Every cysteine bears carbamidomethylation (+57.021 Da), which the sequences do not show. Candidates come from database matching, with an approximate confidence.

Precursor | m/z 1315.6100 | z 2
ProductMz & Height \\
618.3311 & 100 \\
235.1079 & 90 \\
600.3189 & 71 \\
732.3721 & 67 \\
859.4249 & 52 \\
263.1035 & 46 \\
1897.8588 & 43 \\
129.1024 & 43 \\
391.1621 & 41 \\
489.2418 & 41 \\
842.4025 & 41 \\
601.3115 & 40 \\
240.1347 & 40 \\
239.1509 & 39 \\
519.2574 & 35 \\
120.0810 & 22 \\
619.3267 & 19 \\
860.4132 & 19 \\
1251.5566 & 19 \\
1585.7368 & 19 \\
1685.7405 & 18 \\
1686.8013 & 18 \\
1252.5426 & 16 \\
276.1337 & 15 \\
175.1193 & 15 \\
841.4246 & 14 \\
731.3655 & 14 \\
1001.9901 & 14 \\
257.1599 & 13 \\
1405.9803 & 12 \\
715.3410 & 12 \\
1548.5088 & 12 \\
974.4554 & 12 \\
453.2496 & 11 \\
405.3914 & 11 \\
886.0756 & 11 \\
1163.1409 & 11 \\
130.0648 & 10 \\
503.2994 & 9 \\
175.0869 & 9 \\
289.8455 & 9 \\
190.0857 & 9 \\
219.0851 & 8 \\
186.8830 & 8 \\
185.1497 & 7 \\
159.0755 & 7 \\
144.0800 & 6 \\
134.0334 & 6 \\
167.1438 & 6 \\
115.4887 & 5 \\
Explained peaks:
m/z 175.1193: y1
m/z 489.2418: y4
m/z 601.3115: b5-H2O
m/z 619.3267: b5
m/z 731.3655: y6
m/z 841.4246: y7-H2O
m/z 842.4025: y7-NH3
m/z 859.4249: y7
m/z 974.4554: y8
m/z 1251.5566: y10
m/z 1897.8588: y16
Candidates:
1. MPYKVNPDTGYINYDQLEENAR (high, 90%)
PTMs: none | Precursor error: -2.4 ppm | Share of listed intensity explained: 26% | Cleavages seen: 8 of 21 | From protein: Serine hydroxymethyltransferase, cytosolic (SHMT1, P34896) | Taxon: Homo sapiens | Residues whose order the peaks leave open: M1-V5, P7-I12, N13-Y14, L17-E18, E19-A21

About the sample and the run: Species sampled: Homo sapiens. The fragments were produced by HCD.